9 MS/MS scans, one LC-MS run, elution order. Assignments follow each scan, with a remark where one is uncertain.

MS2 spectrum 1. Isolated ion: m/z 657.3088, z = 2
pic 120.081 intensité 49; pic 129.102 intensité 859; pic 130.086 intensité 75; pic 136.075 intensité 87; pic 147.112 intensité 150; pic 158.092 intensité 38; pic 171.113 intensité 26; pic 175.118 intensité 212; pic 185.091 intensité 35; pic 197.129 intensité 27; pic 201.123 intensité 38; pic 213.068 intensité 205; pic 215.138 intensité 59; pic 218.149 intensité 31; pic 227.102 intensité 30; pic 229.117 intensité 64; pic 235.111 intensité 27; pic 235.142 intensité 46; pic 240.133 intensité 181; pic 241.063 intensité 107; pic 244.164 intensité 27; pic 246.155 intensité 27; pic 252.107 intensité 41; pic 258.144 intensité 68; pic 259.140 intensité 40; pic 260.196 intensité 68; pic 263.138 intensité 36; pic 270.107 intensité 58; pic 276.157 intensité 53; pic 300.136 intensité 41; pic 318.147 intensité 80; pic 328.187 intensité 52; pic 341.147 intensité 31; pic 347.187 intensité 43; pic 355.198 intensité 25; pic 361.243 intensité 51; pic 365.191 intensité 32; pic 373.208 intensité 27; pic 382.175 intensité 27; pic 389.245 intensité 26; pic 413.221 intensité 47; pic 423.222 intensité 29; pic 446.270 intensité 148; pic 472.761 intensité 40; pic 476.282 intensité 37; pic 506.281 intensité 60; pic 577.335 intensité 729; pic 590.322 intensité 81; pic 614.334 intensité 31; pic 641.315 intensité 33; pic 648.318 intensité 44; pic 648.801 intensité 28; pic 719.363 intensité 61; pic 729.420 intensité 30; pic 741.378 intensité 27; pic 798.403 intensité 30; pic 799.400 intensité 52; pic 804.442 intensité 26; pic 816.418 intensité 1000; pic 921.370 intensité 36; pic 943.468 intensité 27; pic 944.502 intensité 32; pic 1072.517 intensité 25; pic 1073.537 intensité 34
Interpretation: C(+39.99)PEKPENSLTR (75%)
Ions assigned:
y1-NH3: 158.092
y1: 175.118
a2: 213.068
b2: 241.063
y2-NH3: 259.140
int PEK: 355.198
y3: 389.245
y8^2: 472.761
y4: 476.282
y5: 590.322
precursor-NH3^2: 648.801
y6: 719.363
y7-H2O: 798.403
y7-NH3: 799.400
y7: 816.418
y8: 944.502
y9: 1073.537

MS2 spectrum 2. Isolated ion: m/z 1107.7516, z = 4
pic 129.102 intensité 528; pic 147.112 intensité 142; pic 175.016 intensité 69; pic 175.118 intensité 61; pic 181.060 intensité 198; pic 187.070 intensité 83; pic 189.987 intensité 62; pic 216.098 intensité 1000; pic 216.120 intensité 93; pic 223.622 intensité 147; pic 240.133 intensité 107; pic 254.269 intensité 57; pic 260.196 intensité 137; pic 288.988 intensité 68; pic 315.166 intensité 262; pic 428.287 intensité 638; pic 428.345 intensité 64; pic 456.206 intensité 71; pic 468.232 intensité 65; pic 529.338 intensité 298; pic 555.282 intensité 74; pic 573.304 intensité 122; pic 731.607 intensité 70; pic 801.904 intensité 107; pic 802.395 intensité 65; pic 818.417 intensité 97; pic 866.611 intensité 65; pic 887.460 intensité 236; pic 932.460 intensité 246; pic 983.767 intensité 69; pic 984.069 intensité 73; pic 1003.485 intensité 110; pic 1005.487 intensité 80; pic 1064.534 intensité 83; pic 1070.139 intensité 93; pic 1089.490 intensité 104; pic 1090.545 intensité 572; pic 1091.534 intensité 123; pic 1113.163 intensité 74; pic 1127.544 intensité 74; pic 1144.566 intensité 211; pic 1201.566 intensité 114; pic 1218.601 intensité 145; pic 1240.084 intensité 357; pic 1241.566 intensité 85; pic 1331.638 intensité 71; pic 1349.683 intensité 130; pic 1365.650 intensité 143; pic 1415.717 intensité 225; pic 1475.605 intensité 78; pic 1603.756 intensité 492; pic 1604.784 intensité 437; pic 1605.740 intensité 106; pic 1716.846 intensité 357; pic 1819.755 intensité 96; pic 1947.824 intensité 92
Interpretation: SQVEDAEDREDTVSEEKPESHNHGQNLFQSANSSDTPALK picked at isotope +2 (90%)
Ions assigned:
y1-H2O: 129.102
y1: 147.112
int DA: 187.070
b2: 216.098
y2: 260.196
b3: 315.166
y4: 428.287
y5: 529.338
y8: 818.417
y9: 932.460
b28^3: 1070.139
y11: 1090.545
y12-NH3: 1201.566
y12: 1218.601
y23^2: 1240.084
y13: 1365.650
b16: 1819.755
b17: 1947.824

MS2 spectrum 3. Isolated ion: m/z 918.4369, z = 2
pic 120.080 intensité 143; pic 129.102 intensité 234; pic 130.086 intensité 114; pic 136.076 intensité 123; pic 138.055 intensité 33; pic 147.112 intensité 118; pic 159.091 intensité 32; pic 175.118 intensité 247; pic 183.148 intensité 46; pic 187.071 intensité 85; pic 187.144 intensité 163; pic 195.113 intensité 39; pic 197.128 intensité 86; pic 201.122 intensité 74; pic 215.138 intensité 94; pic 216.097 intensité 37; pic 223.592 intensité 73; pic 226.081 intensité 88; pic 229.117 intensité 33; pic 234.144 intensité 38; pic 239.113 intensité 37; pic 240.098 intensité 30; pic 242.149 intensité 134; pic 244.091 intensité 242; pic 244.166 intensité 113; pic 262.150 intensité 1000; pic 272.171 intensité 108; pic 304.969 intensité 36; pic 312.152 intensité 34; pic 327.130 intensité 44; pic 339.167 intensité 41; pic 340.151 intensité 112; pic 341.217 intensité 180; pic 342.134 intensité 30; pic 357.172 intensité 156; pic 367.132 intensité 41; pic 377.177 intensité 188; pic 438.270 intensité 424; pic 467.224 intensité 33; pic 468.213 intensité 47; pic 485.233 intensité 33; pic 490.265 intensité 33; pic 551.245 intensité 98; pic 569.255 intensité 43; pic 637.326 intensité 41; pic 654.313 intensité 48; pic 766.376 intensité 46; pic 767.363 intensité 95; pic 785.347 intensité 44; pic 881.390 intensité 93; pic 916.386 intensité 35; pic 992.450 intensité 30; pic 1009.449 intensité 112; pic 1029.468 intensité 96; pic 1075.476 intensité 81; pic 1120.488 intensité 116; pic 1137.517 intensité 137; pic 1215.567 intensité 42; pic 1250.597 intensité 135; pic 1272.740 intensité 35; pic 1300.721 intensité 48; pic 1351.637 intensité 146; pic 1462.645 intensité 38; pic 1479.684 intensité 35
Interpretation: QDLQTLQQDEFLN(+0.98)SR (99%)
Ions assigned:
immonium F: 120.080
y1: 175.118
int TL-CO: 187.144
int TL-H2O: 197.128
int DL-CO: 201.122
int TL: 215.138
a2: 216.097
b2-H2O: 226.081
int DL: 229.117
int LQ: 242.149
b2: 244.091
y2: 262.150
b3-H2O: 339.167
b3-NH3: 340.151
b3: 357.172
y3: 377.177
b4-H2O: 467.224
b4-NH3: 468.213
b4: 485.233
y4: 490.265
y9^2: 569.255
y5: 637.326
y6: 766.376
y7: 881.390
y8: 1009.449
y9-NH3: 1120.488
y9: 1137.517
y10: 1250.597
y11: 1351.637
y12-NH3: 1462.645
y12: 1479.684

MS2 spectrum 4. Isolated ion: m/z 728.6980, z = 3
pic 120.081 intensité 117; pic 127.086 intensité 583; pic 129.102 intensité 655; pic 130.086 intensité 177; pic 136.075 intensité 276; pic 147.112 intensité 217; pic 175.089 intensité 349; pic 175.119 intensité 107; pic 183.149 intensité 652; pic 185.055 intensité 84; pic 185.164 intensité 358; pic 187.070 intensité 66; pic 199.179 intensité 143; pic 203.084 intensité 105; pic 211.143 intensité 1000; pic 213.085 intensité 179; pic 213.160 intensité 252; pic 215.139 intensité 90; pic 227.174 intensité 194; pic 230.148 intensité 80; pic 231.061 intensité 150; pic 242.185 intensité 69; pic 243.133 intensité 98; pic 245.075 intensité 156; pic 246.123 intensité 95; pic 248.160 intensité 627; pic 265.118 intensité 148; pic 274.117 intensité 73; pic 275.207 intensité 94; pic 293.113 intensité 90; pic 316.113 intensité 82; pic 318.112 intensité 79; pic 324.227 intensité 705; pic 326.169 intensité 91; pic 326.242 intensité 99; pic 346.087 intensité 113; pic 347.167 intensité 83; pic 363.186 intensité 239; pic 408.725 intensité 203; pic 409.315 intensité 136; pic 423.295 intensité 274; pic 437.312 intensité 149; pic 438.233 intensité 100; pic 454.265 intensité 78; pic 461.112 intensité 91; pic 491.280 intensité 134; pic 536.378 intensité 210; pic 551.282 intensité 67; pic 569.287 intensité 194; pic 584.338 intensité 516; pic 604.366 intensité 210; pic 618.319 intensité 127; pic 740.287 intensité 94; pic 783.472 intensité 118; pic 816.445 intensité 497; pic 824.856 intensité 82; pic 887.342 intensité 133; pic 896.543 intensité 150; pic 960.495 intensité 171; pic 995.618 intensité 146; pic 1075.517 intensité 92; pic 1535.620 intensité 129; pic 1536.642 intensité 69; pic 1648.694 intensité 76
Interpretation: LPLIVIDDDDDGSPDLKN(+0.98)TK (99%)
Ions assigned:
y1-H2O: 129.102
y1-NH3: 130.086
y1: 147.112
a2: 183.149
int IV-CO: 185.164
int LI-CO: 199.179
b2: 211.143
int PD: 213.085
int IV: 213.160
int LI: 227.174
y2-H2O: 230.148
int DD: 231.061
int LK: 242.185
y2: 248.160
b3: 324.227
int PDL: 326.169
int LIV: 326.242
int DDD: 346.087
y3: 363.186
y7^2: 408.725
a4: 409.315
int PLIV: 423.295
b4: 437.312
int PDLK: 454.265
int DDDD: 461.112
y4: 491.280
b5: 536.378
int PDLKN(+0.98): 569.287
y5: 604.366
y7: 816.445
y15^2: 824.856
y9: 960.495
y10: 1075.517
y14: 1535.620

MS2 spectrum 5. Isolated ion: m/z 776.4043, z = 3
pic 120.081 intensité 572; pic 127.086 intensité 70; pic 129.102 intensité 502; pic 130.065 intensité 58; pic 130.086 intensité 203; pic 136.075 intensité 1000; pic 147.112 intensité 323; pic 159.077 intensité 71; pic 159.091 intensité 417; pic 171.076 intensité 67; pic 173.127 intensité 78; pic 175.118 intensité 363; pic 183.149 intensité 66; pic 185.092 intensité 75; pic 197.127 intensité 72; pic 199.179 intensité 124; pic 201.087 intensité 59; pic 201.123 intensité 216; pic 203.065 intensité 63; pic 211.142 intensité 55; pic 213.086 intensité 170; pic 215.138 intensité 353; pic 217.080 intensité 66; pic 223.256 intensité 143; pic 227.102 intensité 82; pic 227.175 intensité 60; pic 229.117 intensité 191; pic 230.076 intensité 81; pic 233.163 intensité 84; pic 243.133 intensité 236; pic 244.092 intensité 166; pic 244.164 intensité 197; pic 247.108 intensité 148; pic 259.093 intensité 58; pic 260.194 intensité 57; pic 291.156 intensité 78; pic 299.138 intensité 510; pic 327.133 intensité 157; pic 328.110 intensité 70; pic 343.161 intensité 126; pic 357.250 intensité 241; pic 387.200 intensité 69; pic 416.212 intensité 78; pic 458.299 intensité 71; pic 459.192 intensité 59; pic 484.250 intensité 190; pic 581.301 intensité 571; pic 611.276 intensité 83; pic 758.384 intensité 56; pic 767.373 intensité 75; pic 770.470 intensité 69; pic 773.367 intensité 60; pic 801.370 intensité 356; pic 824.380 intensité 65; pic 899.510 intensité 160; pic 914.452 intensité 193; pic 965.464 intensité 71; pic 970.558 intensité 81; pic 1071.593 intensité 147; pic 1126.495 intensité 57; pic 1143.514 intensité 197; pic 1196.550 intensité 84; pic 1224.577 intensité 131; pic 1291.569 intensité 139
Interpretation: ADRDITEINN(+0.98)LTAEAIQTPLK (60%); alternatively ADRDITEIN(+0.98)NLTAEAIQTPLK (30%)
Ions assigned for the leading candidate:
y1-H2O: 129.102
y1-NH3: 130.086
y1: 147.112
a2: 159.077
y2: 260.194
int INN(+0.98): 343.161
y3: 357.250
y4: 458.299
y7: 770.470
b7: 801.370
y8: 899.510
b8: 914.452
y9: 970.558
y10: 1071.593
b10-NH3: 1126.495
b10: 1143.514

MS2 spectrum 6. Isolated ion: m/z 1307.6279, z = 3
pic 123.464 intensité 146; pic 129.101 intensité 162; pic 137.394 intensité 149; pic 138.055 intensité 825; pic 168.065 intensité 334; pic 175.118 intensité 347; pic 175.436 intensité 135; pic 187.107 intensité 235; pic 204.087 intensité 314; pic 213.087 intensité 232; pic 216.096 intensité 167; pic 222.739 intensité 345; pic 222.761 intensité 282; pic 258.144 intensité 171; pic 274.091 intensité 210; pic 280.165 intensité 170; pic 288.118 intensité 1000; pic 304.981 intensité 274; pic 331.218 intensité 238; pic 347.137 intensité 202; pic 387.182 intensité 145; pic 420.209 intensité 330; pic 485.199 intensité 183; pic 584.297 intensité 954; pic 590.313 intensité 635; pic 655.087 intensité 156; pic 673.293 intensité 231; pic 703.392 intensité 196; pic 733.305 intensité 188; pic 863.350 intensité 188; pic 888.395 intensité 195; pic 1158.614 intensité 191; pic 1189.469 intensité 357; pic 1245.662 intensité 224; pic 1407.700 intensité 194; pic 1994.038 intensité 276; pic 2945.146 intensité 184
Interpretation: TADVSQMLVC(+57.02)SPEGEPHSPPEEPVVSTGPTVIGISEGK picked at isotope +3 (60%)
Ions assigned:
y1-H2O: 129.101
y2-NH3: 187.107
y5-H2O^2: 258.144
b3: 288.118
int SQM: 347.137
b4: 387.182
y4: 420.209
y6: 590.313
y7: 703.392
b7: 733.305
y12: 1158.614
y13: 1245.662

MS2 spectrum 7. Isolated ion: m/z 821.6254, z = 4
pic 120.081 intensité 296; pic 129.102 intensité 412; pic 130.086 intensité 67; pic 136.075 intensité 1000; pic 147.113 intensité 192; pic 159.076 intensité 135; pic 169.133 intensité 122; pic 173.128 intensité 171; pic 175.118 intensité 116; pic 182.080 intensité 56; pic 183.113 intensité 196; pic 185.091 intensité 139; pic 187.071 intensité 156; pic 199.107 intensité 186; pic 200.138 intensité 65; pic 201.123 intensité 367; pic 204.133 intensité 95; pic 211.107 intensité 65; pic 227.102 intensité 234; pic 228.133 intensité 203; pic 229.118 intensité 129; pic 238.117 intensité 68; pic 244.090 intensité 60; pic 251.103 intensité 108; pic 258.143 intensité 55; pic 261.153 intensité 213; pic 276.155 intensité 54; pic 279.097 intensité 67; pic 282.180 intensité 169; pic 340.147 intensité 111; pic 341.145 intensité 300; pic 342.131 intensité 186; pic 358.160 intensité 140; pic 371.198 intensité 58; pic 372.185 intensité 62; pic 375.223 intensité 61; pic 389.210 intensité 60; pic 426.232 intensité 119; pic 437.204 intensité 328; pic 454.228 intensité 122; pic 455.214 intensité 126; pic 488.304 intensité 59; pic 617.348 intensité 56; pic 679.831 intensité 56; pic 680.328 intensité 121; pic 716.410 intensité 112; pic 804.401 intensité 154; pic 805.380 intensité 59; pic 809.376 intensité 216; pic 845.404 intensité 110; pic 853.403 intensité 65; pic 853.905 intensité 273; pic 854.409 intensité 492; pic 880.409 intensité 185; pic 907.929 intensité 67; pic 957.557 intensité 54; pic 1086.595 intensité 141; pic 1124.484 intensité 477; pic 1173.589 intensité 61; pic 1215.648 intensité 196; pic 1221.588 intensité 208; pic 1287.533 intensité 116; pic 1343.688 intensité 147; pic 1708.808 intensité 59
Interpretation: EPVTRDEAEDYYDVIEHPMDFQTIQNK picked at isotope +1 (90%)
Ions assigned:
immonium F: 120.081
y1-H2O: 129.102
y1-NH3: 130.086
immonium Y: 136.075
y1: 147.113
a2: 199.107
b2: 227.102
y2: 261.153
y3-NH3: 372.185
y3: 389.210
y11^2: 679.831
b6-H2O: 680.328
b7-H2O: 809.376
b8-H2O: 880.409
y15^2: 907.929
b10-H2O: 1124.484
y10: 1221.588
b11-H2O: 1287.533

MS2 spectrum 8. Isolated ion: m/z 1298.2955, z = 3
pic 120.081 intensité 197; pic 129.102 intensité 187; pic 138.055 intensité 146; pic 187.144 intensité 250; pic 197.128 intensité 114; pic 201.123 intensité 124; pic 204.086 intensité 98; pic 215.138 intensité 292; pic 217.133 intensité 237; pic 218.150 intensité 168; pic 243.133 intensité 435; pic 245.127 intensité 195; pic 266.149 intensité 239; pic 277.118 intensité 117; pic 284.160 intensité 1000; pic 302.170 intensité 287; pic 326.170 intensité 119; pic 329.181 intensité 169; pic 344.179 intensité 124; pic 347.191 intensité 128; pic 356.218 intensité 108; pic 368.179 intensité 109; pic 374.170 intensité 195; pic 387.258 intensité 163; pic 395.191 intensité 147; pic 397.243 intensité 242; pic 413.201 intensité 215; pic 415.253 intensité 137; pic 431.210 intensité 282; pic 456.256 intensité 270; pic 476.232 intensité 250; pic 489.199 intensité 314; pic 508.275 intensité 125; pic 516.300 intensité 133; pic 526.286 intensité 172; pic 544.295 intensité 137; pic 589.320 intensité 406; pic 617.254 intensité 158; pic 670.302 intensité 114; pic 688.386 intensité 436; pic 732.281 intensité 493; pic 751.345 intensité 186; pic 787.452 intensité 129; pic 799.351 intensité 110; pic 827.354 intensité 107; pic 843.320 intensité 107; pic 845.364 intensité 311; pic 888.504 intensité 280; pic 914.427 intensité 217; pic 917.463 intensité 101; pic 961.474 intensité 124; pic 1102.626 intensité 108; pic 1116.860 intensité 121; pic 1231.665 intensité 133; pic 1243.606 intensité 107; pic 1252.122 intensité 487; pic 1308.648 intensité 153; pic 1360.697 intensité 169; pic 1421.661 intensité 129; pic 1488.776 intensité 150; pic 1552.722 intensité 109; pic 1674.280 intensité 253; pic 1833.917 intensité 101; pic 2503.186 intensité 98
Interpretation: LSTLEPFEDQDLPTNELDESEKEETITVVLEEAK picked at isotope +2 (98%)
Ions assigned:
immonium F: 120.081
y1-H2O: 129.102
int TL-CO: 187.144
int TL-H2O: 197.128
b2: 201.123
int TL: 215.138
int PF-CO: 217.133
y2: 218.150
int LE: 243.133
int PF: 245.127
int FE: 277.118
b3-H2O: 284.160
b3: 302.170
int DLP: 326.170
y3-H2O: 329.181
int TLE: 344.179
y3: 347.191
int EPF: 374.170
a4: 387.258
b4-H2O: 397.243
b4: 415.253
int STLE: 431.210
y4: 476.232
int PFED: 489.199
a5: 516.300
b5-H2O: 526.286
b5: 544.295
y5: 589.320
int PFEDQ: 617.254
int PTNELD: 670.302
y6: 688.386
int PFEDQD: 732.281
y7: 787.452
y8: 888.504
b8: 917.463
y10: 1102.626
y11: 1231.665
y22-NH3^2: 1243.606
y22^2: 1252.122
y23^2: 1308.648
y12: 1360.697
b27^2: 1552.722
y29^2: 1674.280
y16: 1833.917
y22: 2503.186

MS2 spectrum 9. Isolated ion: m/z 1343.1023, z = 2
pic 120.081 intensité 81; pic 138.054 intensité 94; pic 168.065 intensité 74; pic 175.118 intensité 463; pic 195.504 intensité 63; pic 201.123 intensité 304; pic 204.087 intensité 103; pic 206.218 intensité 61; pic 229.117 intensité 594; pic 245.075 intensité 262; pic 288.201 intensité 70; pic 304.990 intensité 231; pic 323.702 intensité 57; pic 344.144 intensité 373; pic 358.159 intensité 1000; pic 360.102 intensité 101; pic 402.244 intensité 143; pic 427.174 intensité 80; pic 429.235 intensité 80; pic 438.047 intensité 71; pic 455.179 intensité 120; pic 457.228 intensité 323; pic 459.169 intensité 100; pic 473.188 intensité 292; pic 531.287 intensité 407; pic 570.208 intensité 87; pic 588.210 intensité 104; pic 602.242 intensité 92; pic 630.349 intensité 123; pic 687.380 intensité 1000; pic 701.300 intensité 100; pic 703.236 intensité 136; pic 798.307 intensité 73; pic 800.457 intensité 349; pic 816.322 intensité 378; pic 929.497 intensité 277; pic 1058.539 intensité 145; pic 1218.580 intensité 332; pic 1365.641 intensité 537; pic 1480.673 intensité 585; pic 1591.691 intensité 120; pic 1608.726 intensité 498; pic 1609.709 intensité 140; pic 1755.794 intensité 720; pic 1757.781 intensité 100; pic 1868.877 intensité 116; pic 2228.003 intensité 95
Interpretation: IDEVEDDIFQDFC(+57.02)EEIGVENIR picked at isotope +1 (99%)
Ions assigned:
immonium F: 120.081
y1: 175.118
a2: 201.123
b2: 229.117
int DE: 245.075
y2: 288.201
int DEV: 344.144
b3: 358.159
int EDD: 360.102
y3: 402.244
a4: 429.235
b4: 457.228
int VEDD: 459.169
int DEVE: 473.188
y4: 531.287
y5: 630.349
y6: 687.380
b6: 701.300
b7-H2O: 798.307
y7: 800.457
b7: 816.322
y8: 929.497
y9: 1058.539
y10: 1218.580
y11: 1365.641
y12: 1480.673
y13-NH3: 1591.691
y13: 1608.726
y14: 1755.794
y15: 1868.877

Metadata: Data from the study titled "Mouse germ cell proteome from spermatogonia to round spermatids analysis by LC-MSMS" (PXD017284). Sample source (organism): Mus musculus. Conditions of this sample: material: male germ cells; fraction: fraction 1. Enzyme used for proteolysis: trypsin. Recorded with HCD fragmentation (instrument: Q Exactive HF).